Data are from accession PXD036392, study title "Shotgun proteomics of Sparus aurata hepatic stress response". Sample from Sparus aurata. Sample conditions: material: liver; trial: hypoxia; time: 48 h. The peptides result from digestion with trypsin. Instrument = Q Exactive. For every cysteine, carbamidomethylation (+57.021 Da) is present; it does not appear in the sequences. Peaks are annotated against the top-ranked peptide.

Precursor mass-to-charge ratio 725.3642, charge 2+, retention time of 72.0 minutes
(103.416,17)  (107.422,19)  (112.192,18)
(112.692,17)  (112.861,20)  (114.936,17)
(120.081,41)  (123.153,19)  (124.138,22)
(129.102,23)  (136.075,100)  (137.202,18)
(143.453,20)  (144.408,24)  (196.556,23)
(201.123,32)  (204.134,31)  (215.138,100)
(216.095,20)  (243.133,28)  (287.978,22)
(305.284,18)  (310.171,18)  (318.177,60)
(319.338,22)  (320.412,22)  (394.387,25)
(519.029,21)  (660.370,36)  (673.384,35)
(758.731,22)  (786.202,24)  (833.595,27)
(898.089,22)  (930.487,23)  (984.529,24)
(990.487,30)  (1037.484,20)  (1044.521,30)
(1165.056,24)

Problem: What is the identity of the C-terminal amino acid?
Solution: Lysine, K.

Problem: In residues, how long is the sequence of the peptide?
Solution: 12 residues.

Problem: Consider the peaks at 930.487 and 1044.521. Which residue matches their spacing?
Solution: Observed difference: 114.034. Matching residue: asparagine (N). Residue mass: 114.043.

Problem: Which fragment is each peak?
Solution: 204.13 [y2], 318.18 [y3], 673.38 [y6], 930.49 [y8], 1044.52 [y9], 243.13 [b2], 129.10 [y1-H2O], 215.14 [a2], 136.08 [imm Y]

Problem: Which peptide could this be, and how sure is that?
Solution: {"EIYNEQELLNGK": "very strong, 99%"}

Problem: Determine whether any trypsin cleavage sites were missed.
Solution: No missed sites.

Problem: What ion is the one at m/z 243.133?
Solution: m/z 243.133 is labelled b2, which refers to the first 2 residues (EI), charge 1+.